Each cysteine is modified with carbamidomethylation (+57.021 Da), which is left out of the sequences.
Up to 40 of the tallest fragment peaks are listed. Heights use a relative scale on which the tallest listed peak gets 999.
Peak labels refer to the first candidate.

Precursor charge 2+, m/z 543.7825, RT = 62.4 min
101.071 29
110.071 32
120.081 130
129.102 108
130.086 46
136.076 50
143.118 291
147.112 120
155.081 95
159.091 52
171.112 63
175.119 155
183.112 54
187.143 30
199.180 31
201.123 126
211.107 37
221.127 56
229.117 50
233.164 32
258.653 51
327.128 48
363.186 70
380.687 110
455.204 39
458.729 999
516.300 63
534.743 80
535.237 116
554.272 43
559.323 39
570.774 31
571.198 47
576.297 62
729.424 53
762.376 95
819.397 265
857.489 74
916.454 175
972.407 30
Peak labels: 147.112: y1 +K, 363.186: y3 +SE, 576.297: y5 +NV, 762.376: y6 +W, 819.397: y7 +G, 916.454: y8 +P, 458.729: y8++, 171.112: b2 +GL, 129.102: y1-H2O, 130.086: y1-NH3, 143.118: a2, 155.081: int. PG, 455.204: int. PGWN, 554.272: int. PGWNV, 159.091: immonium W
Ranked matches: {"GLPGWNVSEK": "99%"}
Modifications: none
Monoisotopic mass: 1085.5506 Da
Cleavages seen: 6 of 9
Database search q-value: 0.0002
Measured neutral mass: 1085.550 Da
Order taken from the database: G1-L2, N6-V7, S8-E9

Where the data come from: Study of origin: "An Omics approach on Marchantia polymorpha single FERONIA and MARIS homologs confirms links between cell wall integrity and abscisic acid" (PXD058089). Sample origin: Marchantia polymorpha. Conditions of this sample: run type: fraction series; material: thallus with rhizoids; pooled conditions: Tak-1, Tak-2, Mpfer-1, Mpmri-1; extract: strong cation exchange fractionation; fraction: SCX fraction 7. Digestion: trypsin. Data were collected with HCD fragmentation on Q Exactive Plus.